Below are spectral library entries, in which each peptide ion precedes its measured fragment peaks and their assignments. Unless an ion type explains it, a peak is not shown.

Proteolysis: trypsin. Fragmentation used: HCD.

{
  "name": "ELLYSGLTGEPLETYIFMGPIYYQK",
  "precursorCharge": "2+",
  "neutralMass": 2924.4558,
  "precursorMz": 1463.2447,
  "ms2": [[215.14,24,"a2"],[243.14,42,"b2"],[338.21,16,"b3-H2O"],[356.22,33,"b3"],[438.24,20,"y3"],[601.30,40,"y4"],[811.43,37,"y6"],[868.45,73,"y7"],[999.50,35,"y8"],[1146.56,59,"y9"],[1259.66,20,"y10"],[1422.72,17,"y11"],[1862.95,100,"y15"],[2048.98,30,"y17"],[2389.15,20,"y21-H2O"]]
}
Certainty: very strong, 99%

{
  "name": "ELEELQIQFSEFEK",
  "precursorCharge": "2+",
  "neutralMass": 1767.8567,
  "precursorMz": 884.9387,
  "ms2": [[215.14,100,"a2"],[225.12,57,"b2-H2O"],[243.13,72,"b2"],[354.17,82,"b3-H2O"],[372.18,60,"b3"],[423.23,26,"y3"],[483.21,52,"b4-H2O"],[501.22,48,"b4"],[552.27,31,"y4"],[569.28,33,"y9-H2O++"],[639.29,90,"y5"],[786.37,84,"y6"],[897.41,51,"y7-NH3"],[914.43,76,"y7"],[1027.51,89,"y8"],[1138.53,51,"y9-NH3"],[1155.57,52,"y9"],[1268.65,64,"y10"],[1397.69,29,"y11"],[1526.72,37,"y12"]]
}
Certainty: very strong, 99%

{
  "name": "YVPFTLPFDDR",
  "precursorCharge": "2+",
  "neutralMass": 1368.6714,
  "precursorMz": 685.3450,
  "ms2": [[175.12,20,"y1"],[187.14,7,"int(TL-CO)"],[215.14,8,"int(TL)"],[235.14,43,"a2"],[245.13,37,"b2-H2O"],[290.15,38,"y2"],[328.17,16,"int(PFT-H2O)"],[346.18,34,"int(PFT)"],[545.27,10,"y9-H2O++"],[554.27,15,"y9++"],[632.27,8,"y5-NH3"],[649.30,100,"y5"],[762.39,24,"y6"],[863.43,73,"y7"],[1010.50,36,"y8"],[1107.55,67,"y9"]]
}
Certainty: very strong, 99%